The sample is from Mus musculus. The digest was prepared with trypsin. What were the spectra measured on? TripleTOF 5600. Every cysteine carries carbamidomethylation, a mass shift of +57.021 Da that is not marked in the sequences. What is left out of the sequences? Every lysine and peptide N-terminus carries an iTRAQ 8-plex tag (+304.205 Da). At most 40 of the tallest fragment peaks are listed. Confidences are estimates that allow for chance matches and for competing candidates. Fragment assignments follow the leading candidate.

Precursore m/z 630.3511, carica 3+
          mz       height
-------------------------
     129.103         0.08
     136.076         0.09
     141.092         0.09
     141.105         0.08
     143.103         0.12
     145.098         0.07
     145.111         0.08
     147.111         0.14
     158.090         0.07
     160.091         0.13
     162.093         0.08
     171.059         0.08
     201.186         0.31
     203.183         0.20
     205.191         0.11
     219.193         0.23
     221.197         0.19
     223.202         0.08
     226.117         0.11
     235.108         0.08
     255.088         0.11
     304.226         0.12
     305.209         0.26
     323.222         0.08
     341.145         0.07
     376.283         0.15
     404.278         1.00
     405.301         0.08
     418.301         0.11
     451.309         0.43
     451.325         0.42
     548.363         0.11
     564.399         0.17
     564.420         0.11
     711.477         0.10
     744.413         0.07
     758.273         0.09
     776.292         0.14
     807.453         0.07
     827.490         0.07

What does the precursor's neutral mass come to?
1888.031 Da = 3 × (m/z − 1.00728).

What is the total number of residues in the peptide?
A total of 11 residues.

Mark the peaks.
305.209 cleaved tag
341.145 internal PQD
376.283 a1
404.278 b1
451.325 y1
564.399 y2
711.477 y3
744.413 b4

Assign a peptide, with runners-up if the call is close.
1) VPQDGDFDFLK [firm]